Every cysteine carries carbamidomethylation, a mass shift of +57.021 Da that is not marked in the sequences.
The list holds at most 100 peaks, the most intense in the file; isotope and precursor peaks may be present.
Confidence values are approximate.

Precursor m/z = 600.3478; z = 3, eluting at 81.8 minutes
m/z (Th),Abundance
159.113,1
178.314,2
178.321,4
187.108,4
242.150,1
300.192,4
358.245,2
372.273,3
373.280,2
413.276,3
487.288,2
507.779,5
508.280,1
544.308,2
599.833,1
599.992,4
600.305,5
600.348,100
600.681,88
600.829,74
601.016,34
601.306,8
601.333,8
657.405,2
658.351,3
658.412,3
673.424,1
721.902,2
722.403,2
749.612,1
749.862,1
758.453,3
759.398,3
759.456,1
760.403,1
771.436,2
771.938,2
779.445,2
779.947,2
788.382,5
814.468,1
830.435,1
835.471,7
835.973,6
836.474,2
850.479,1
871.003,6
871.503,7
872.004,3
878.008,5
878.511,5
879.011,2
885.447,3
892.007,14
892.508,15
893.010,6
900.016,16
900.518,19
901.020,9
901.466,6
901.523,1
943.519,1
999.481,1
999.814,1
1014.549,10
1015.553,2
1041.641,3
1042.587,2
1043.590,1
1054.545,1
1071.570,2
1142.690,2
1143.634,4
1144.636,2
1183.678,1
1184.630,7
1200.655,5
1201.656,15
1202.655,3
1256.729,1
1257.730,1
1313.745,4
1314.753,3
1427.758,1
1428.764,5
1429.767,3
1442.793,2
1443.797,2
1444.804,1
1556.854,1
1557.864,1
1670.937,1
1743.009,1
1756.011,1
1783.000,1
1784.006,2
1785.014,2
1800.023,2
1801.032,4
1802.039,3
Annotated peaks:
- 242.150: b2+
- 300.192: y5-NH3++
- 358.245: c3+
- 372.273: z3+
- 373.280: z3+H+
- 487.288: c4+
- 544.308: c5+
- 600.348: p+++
- 600.681: p+++ iso1
- 601.016: p+++ iso2
- 657.405: z6+
- 658.351: c6+
- 658.412: z6+H+
- 673.424: y6+
- 721.902: z14++
- 722.403: z14++ iso1
- 758.453: z7+
- 759.398: c7+
- 759.456: z7+H+
- 760.403: c7+ iso1
- 771.436: z15++
- 771.938: z15++ iso1
- 779.445: y15++
- 779.947: y15++ iso1
- 830.435: c8+
- 835.471: c16++
- 835.973: c16++ iso1
- 836.474: c16++ iso2
- 900.016: p++
- 900.518: p++ iso1
- 901.020: p++ iso2
- 901.523: p++ iso3
- 943.519: c9+
- 1041.641: z10+
- 1042.587: c10+
- 1043.590: c10+ iso1
- 1142.690: z11+
- 1143.634: c11+
- 1144.636: c11+ iso1
- 1200.655: c12+
- 1256.729: z12+
- 1257.730: z12+ iso1
- 1313.745: c13+
- 1314.753: z13+H+
- 1427.758: c14-H+
- 1428.764: c14+
- 1429.767: c14+ iso1
- 1442.793: z14+
- 1443.797: z14+H+
- 1444.804: z14+H+ iso1
- 1556.854: c15+
- 1557.864: c15+ iso1
- 1670.937: z16+H+
Shortlist:
1. IQVEGNTAIVTGIDKLK (99%)
Mods: none | Chemical formula: C79H139N21O26 | Precursor mass error: +0.9 ppm | Intensity explained: 59% | Backbone bonds with an ion: 15 of 16 | Observed mass: 1798.022 Da
Probable co-eluting peptide: SVIIYDSYIK/2 at m/z 600.83, with b2+ 187.108, b4+ 413.276, y6+ 788.382, y7+ 901.466, y8+ 1014.549, b9+ 1054.545

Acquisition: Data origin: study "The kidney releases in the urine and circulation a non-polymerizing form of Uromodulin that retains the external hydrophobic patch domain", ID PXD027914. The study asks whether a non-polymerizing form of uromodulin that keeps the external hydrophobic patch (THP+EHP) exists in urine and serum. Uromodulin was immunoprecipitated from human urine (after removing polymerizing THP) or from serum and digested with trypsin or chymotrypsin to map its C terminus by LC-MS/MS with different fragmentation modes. Sample conditions: organism: Homo sapiens; method: Orbitrap Fusion Lumos, trypsin digest, EThcD. Protease for the digest: trypsin. Fragmentation was done with EThcD.